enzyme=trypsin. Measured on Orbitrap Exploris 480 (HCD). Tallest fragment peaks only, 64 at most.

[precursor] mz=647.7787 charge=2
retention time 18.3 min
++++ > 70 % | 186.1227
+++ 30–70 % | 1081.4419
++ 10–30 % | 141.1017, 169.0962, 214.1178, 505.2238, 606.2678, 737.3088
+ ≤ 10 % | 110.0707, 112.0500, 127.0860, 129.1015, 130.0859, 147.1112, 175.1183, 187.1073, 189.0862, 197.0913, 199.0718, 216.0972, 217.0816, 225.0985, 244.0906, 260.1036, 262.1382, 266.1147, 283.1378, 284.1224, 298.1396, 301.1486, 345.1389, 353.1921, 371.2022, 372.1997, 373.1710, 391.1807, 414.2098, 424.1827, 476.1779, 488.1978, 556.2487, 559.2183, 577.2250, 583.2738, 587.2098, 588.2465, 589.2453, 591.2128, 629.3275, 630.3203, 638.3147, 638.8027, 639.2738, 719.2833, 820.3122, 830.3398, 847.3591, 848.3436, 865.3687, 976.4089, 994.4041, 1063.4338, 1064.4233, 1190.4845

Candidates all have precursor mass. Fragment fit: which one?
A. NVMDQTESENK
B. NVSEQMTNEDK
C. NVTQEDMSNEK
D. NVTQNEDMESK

Answer: B, NVSEQMTNEDK.

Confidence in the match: confident
Peak assignments:
- y1+, 147.11
- y2+, 262.14
- y3+, 391.18
- y4+, 505.22
- y5+, 606.27
- y6+, 737.31
- y7+, 865.37
- y8+, 994.40
- y9+, 1081.44
- b2+, 214.12
- b3+, 301.15
- y1-H2O+, 129.10
- y1-NH3+, 130.09
- y3-H2O+, 373.17
- y4-NH3+, 488.20
- y5-NH3+, 589.25
- y7-H2O+, 847.36
- y7-NH3+, 848.34
- y7-H2O++, 424.18
- y8-H2O+, 976.41
- y9-H2O+, 1063.43
- y9-NH3+, 1064.42
- b2-NH3+, 197.09
- b3-H2O+, 283.14
- b3-NH3+, 284.12
- a2+, 186.12
- precursor-NH3++, 639.27
- internal-VS-H2O, 169.10
- internal-VS, 187.11
- internal-SE-CO, 189.09
- internal-SE-H2O, 199.07
- internal-TN, 216.10
- internal-SE, 217.08
- internal-NE, 244.09
- internal-QM, 260.10
- internal-SEQ, 345.14
- internal-SEQM, 476.18